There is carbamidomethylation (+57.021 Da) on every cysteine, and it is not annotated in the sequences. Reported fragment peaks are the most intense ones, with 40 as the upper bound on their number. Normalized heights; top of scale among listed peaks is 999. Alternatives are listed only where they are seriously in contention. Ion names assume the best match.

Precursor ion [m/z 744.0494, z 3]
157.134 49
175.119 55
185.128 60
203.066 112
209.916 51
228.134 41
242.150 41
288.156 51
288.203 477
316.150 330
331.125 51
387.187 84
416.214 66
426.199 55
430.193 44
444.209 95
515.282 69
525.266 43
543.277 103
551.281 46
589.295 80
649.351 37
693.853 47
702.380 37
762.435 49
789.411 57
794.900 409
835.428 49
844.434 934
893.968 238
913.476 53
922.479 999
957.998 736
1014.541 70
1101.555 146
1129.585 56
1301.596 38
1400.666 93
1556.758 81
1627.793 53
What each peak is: 175.119 (y1), 288.203 (y2), 589.295 (y5), 702.380 (y6), 789.411 (y7), 1101.555 (y11), 551.281 (y11++), 693.853 (y13++), 794.900 (y15++), 893.968 (y17++), 922.479 (y18++), 957.998 (y19++), 1014.541 (y20++), 203.066 (b2), 316.150 (b3), 387.187 (b4), 444.209 (b5), 543.277 (b6), 844.434 (b9), 1129.585 (b11), 835.428 (y16-H2O++), 913.476 (y18-H2O++), 426.199 (b5-H2O), 525.266 (b6-H2O), 288.156 (a3), 416.214 (a5), 515.282 (a6), 157.134 (internal IA-CO), 185.128 (internal IA), 228.134 (internal AGV), 242.150 (internal IAG)
Call: SDIAGVVTTREPGGTSLGEDLR (99%)
Modified residues: none
Chemical formula: C92H156N28O36
Theoretical neutral mass: 2229.1237 Da
Precursor error: +1.2 ppm
Matched intensity: 92%
Cleavages seen: 13 of 21
Source protein: Thymidylate kinase (tmk, Q0KBC0)
Location: 31-52
Order taken from the database: S1-D2, R10-E11, P12-T15, G18-D20

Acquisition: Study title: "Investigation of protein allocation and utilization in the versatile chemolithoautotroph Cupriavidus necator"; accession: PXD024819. Species sampled: Cupriavidus necator H16. The sample: strain: H16 (DSM 428); genome: GCA_000009285.2; material: whole cells; setting: chemostat steady state; medium: minimal medium, ammonium limitation (fructose carbon source); dilution rate: 0.25 per hour. Protease for the digest: trypsin. Fragmentation was carried out by HCD, with Q Exactive HF as the instrument.